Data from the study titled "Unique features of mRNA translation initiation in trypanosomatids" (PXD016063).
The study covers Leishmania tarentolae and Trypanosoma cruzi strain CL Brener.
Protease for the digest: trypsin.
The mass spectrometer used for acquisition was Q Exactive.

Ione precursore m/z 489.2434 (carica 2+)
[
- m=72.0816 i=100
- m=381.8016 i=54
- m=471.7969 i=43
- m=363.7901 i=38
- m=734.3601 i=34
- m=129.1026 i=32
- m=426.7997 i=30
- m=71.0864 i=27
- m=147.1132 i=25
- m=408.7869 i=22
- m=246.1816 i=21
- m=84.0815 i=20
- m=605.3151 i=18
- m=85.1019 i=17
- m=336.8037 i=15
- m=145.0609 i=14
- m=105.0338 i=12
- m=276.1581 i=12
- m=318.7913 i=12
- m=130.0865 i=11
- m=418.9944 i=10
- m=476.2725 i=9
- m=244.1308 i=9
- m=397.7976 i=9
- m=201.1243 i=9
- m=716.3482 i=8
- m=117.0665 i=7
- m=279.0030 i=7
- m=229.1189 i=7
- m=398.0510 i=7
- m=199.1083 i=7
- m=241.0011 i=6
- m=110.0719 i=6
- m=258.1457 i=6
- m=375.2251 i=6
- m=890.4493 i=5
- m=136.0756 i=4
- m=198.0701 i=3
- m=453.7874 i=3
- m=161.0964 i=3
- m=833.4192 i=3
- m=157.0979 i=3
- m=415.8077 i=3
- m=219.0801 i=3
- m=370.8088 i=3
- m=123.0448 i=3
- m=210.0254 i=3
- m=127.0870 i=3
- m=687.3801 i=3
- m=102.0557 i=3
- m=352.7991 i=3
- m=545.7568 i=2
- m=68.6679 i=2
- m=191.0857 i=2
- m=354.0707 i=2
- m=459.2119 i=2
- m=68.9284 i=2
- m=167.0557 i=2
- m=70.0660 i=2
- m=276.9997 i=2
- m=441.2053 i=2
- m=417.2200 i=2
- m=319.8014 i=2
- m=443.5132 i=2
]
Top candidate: SGVEETVEK (99%)
Modified residues: none | Intensity explained: 43% | Bonds covered: 8 of 8 | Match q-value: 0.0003 | Residues the ladder does not order: none
What each peak is: y1 147.1132, y2 276.1581, y3 375.2251, y4 476.2725, y5 605.3151, y6 734.3601, y7 833.4192, y7++ 417.2200, y8 890.4493, b2 145.0609, b3 244.1308, y1-H2O 129.1026, y1-NH3 130.0865, y2-H2O 258.1457, y6-H2O 716.3482, a2 117.0665, int. VEET 459.2119, Imm-V 72.0816, Imm-K-NH3 84.0815, Imm-E 102.0557